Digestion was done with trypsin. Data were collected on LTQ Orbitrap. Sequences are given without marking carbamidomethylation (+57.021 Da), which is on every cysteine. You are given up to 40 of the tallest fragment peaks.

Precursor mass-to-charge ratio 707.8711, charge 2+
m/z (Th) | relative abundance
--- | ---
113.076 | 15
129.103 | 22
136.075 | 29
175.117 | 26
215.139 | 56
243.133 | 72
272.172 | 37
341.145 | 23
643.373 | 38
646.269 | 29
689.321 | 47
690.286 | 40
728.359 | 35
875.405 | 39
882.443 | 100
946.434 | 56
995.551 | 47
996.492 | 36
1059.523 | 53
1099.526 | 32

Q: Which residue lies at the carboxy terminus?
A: Arginine, R.

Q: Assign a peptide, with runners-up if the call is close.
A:
1. ELILAM(+15.99)QQEAPR	0.99

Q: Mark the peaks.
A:
y(1): 175.117
a(2): 215.139
b(2): 243.133
y(2): 272.172
y(6): 728.359
y(7): 875.405
y(8)-CH4SO: 882.443
y(8): 946.434
y(9): 1059.523

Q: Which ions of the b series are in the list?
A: b2.